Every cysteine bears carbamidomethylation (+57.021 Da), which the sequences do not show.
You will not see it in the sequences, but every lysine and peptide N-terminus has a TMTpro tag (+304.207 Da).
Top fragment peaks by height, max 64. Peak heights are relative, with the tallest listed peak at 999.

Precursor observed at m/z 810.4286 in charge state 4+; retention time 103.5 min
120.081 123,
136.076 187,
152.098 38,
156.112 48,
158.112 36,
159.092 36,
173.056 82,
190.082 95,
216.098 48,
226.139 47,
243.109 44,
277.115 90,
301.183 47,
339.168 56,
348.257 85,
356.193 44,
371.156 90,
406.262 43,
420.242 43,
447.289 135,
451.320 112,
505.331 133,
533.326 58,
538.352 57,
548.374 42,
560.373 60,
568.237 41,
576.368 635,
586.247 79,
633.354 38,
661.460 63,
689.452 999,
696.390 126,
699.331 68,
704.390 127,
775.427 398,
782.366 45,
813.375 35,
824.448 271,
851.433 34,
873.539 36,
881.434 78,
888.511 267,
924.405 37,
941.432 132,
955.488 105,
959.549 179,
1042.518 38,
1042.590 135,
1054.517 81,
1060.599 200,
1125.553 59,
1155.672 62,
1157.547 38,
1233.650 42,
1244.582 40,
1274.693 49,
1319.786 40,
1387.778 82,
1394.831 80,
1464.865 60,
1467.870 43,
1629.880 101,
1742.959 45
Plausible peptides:
#1 TVAIPSGESQINQIALNPTGTFLYAASGN	0.90
Monoisotopic mass: 3237.6842 Da
Precursor error: +0.3 ppm
Matched intensity: 45%
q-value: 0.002
Taxon: Rattus norvegicus
Neutral mass: 3237.685 Da
Interpreted peaks:
120.081	imm(F)
136.076	imm(Y)
173.056	y(2)-NH3+
190.082	y(2)+
216.098	internal ASG
277.115	y(3)+
356.193	internal QIN
371.156	internal PSGE
406.262	b(1)+
505.331	b(2)+
548.374	a(3)+
576.368	b(3)+
586.247	internal PSGESQ
661.460	a(4)+
689.452	b(4)+
873.539	b(6)+
1274.693	b(10)+
1387.778	b(11)+
1629.880	b(13)+
1742.959	b(14)+

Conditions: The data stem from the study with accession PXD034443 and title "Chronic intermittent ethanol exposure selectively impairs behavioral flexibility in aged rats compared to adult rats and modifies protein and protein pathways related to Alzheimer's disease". Sample from Rattus norvegicus. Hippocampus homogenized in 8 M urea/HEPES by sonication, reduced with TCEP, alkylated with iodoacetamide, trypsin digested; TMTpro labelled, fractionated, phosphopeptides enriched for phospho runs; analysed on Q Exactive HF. Sample details: material: hippocampus; time: aged (70 weeks old at start); tmt mix: ethanol gavage and water gavage rats; fraction: 8. Proteolytic enzyme: trypsin. The instrument in this experiment was Q Exactive HF.